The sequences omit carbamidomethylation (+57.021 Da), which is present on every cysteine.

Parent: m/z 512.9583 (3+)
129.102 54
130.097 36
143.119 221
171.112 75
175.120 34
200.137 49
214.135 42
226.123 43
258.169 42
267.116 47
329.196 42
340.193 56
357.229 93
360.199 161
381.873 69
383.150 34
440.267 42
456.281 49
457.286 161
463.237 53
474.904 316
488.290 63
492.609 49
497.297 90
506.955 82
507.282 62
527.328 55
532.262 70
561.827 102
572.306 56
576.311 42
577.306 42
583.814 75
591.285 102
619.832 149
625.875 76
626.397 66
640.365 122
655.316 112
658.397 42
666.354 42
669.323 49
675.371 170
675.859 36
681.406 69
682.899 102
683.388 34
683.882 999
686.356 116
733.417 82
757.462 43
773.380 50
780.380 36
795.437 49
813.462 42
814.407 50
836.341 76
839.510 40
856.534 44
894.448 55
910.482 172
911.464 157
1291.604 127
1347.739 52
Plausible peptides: {"ATNKEHVIEALRR": 0.90}
Monoisotopic mass: 1535.8532 Da
Error: -0.1 ppm
Matched intensity: 15%
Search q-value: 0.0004
Order taken from the database: I8-R12
Identified fragments: 175.120 = y1; 488.290 = y8-H2O++; 497.297 = y8++; 506.955 = prec-H2O+++; 507.282 = prec-NH3+++; 561.827 = y9++; 625.875 = y10++; 682.899 = y11++; 733.417 = y12++; 757.462 = y6; 839.510 = y7-NH3; 856.534 = y7; 1347.739 = y11-NH3

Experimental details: Organism(s): Cyprinus carpio. The study examines how common carp skin mucus proteins change after exposure to the ciliate parasite Ichthyophthirius multifiliis. Fish were exposed by cohabitation with naturally infected gourami, and their skin mucus was sampled at 1 and 9 days post-exposure, alongside non-exposed controls (3 fish per group). The protease used was trypsin. Instrument = TripleTOF 5600.